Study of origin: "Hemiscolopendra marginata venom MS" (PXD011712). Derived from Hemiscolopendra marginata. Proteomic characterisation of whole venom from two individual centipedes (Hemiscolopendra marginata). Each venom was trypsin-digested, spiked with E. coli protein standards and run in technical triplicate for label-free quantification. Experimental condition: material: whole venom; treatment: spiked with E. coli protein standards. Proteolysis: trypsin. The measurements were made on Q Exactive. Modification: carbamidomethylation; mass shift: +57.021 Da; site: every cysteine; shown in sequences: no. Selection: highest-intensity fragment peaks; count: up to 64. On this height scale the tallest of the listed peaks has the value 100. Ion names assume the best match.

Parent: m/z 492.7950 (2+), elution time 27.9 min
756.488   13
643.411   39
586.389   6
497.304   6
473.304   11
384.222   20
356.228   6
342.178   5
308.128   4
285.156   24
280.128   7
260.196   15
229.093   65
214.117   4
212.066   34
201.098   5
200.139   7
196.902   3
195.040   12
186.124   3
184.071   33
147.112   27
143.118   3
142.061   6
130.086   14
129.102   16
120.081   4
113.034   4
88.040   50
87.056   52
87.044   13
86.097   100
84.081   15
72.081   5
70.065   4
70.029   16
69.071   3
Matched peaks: 147.112 (y1); 260.196 (y2); 473.304 (y4); 586.389 (y5); 643.411 (y6); 756.488 (y7); 229.093 (b2); 342.178 (b3); 129.102 (y1-H2O); 130.086 (y1-NH3); 212.066 (b2-NH3); 87.056 (a1); 201.098 (a2); 186.124 (internal NV-CO); 214.117 (internal NV); 285.156 (internal NIG); 384.222 (internal GINV); 72.081 (immonium V); 84.081 (immonium K-NH3); 86.097 (immonium L/I)
Suggested sequence: NNIGINVLK (0.99)
Formula: C43H77N13O13; Theoretical neutral mass: 983.5764 Da; Precursor mass error: -0.9 ppm; Intensity explained: 72%; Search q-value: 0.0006; Neutral mass: 983.575 Da; Stretches of unproven order: N6-V7